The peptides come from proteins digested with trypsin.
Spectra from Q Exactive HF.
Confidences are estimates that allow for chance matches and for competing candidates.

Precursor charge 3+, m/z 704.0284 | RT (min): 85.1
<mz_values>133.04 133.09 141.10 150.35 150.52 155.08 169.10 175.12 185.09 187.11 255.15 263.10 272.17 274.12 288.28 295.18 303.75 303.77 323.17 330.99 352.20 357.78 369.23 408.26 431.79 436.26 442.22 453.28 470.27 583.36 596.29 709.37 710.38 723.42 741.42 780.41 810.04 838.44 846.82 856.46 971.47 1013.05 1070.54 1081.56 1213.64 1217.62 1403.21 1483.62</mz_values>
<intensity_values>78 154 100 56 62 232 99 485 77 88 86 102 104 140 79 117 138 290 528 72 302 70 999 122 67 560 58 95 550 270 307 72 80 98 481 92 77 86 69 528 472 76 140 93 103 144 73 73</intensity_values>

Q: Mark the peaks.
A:
m/z 133.04: immonium C(cam)
m/z 141.10: internal-AP-CO
m/z 155.08: internal-PG
m/z 169.10: internal-AP
m/z 175.12: y1
m/z 185.09: b2
m/z 255.15: y2-NH3
m/z 263.10: internal-FD
m/z 272.17: y2
m/z 274.12: internal-LC[Carbamidomethyl]
m/z 323.17: internal-APGP
m/z 352.20: y3-NH3
m/z 369.23: y3
m/z 436.26: internal-PGPAL
m/z 442.22: internal-PALC[Carbamidomethyl]
m/z 470.27: y4
m/z 583.36: y5
m/z 596.29: internal-PGPALC[Carbamidomethyl]
m/z 723.42: y7-H2O
m/z 741.42: y7
m/z 838.44: y8-H2O
m/z 856.46: y8
m/z 1070.54: y10
m/z 1217.62: y11

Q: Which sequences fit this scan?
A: [Acetyl]-AAPGPALC[Carbamidomethyl]LFDVDGTLTPPR 0.99

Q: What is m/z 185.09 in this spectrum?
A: At m/z 185.09: b2, corresponding to the first 2 residues (AA), charge 1+.

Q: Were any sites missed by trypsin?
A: No missed sites.